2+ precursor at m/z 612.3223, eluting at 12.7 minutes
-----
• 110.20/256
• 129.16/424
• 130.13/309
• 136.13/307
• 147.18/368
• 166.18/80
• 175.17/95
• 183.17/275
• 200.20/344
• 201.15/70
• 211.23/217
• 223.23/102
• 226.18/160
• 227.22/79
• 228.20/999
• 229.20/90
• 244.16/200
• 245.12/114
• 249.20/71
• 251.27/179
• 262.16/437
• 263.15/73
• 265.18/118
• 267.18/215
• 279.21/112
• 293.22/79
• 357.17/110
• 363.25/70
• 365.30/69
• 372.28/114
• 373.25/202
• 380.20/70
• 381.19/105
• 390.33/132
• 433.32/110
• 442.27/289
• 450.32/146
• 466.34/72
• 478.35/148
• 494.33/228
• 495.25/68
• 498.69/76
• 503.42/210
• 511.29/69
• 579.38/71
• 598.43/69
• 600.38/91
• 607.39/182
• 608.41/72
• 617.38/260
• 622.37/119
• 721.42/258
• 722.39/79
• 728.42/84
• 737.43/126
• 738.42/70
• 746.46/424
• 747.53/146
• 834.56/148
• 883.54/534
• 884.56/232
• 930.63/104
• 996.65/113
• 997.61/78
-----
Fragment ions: y1 +K = 147.18 | y2 +D = 262.16 | y3 +Q = 390.33 | y4 +L = 503.42 | y5 +N = 617.38 | y6 +E = 746.46 | y7 +H = 883.54 | y7^2 = 442.27 | y8 +I = 996.65 | b2 +LN = 228.20 | b4 +IH = 478.35 | b5 +E = 607.39 | b6 +N = 721.42 | b7 +L = 834.56 | y1-H2O = 129.16 | y2-H2O = 244.16 | y3-H2O = 372.28 | y3-NH3 = 373.25 | y5-NH3 = 600.38 | y6-H2O = 728.42 | b2-NH3 = 211.23 | a2 = 200.20 | a4 = 450.32 | a5 = 579.38 | immonium H = 110.20 | b5 M+1 = 608.41 | b6 M+1 = 722.39 | y6 M+1 = 747.53 | y7 M+1 = 884.56 | y8 M+1 = 997.61
Interpretation: LNIHENLQDK (almost certain)
Chemical formula: C52H86N16O18
Precursor mass error: -0.5 ppm
Cleavages seen: 8 of 9
Neutral mass: 1222.630 Da

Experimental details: This sample is of Apis mellifera origin. The study maps the cell surface proteome (surfaceome) of honey bee hemocytes to catalogue proteins that mediate immune cell interactions. Hemocytes were shaved with trypsin to release surface peptides, which were analysed by shotgun proteomics alongside transcriptomics. Recorded for this sample: material: hemocytes; extract: cell-surface tryptic shaving peptides. Digest: trypsin. The fragmentation method was HCD, and the measurements were made on Orbitrap Exploris 240. The fragment scans are low resolution (about ±0.5 m/z).